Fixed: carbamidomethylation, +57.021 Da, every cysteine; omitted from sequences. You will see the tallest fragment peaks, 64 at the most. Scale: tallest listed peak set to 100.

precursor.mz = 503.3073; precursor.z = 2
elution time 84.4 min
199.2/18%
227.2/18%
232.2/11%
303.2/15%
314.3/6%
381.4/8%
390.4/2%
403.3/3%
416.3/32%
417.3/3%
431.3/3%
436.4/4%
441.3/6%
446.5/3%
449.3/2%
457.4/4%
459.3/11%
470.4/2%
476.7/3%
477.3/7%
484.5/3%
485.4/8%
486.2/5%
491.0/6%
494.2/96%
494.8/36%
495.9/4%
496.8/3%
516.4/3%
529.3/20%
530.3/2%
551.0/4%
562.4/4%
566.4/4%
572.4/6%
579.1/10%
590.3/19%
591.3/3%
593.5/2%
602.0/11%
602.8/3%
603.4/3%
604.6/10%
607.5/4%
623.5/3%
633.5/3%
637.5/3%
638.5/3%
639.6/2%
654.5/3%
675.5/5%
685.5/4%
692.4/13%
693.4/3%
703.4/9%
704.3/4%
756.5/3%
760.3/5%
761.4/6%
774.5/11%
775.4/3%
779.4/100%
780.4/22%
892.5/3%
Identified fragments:
232.2  y2
303.2  y3
416.3  y4
529.3  y5
692.4  y6
779.4  y7
892.5  y8
227.2  b2
314.3  b3
477.3  b4
590.3  b5
703.4  b6
774.5  b7
761.4  y7-H2O
459.3  b4-H2O
572.4  b5-H2O
685.5  b6-H2O
756.5  b7-H2O
199.2  a2
449.3  a4
562.4  a5
494.2  p-H2O^2
417.3  y4 iso1
530.3  y5 iso1
591.3  b5 iso1
693.4  y6 iso1
704.3  b6 iso1
775.4  b7 iso1
780.4  y7 iso1
Matches:
1) LLSYIIAGR, 0.99
PTMs: none
Formula: C47H80N12O12
Calculated monoisotopic mass: 1004.6019 Da
Error: -1.8 ppm
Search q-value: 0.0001
From protein: Peroxisomal membrane protein PEX16 (A0A8W8NBN0)
Residues: 38-46

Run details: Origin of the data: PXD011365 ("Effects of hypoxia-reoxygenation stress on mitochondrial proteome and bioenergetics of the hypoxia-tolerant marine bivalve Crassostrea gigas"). Source organism: Magallana gigas. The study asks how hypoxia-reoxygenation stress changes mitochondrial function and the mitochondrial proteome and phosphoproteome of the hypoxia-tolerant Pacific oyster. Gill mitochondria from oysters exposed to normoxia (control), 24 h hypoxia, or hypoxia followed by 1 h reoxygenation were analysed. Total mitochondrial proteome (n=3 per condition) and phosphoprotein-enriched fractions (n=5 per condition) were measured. enzyme=trypsin. Dissociation method: CID. Fragments were measured at unit resolution, so match them within 0.5 m/z.